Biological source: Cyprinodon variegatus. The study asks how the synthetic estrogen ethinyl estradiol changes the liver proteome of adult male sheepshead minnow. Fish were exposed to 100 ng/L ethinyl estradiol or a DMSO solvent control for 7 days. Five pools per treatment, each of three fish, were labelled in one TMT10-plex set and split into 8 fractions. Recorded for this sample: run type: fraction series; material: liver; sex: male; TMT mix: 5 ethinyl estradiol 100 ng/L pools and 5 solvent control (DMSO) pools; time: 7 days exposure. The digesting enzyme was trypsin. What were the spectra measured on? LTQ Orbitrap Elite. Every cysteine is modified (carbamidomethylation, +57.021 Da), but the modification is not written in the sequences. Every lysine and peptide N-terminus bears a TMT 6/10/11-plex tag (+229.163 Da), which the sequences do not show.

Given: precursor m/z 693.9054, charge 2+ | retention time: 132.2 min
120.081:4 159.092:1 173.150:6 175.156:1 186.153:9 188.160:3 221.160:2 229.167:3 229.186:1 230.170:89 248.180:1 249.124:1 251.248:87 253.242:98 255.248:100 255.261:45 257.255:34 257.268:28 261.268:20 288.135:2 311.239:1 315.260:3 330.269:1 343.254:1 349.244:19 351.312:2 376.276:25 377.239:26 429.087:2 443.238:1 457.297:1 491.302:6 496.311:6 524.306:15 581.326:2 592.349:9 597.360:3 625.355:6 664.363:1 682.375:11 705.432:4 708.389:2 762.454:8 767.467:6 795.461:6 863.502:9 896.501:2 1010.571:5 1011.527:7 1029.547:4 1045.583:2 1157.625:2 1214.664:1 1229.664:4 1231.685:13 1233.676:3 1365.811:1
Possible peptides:
- FFTGLTDK 99%
Modified residues: only the fixed ones | Elemental formula: C60[13C]8H105N11[15N]2O17 | Theoretical neutral mass: 1385.7960 Da | Mass error: +0.1 ppm | Share of listed intensity explained: 35% | Bonds covered: 7 of 7 | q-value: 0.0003 | Order taken from the database: none
Ion assignments: 120.081 imm F; 230.170 cleaved tag; 349.244 a1; 376.276 y1; 377.239 b1; 491.302 y2; 496.311 a2; 524.306 b2; 592.349 y3; 597.360 a3; 625.355 b3; 664.363 b4-H2O; 682.375 b4; 705.432 y4; 762.454 y5; 767.467 a5; 795.461 b5; 863.502 y6; 896.501 b6; 1010.571 y7; 1011.527 b7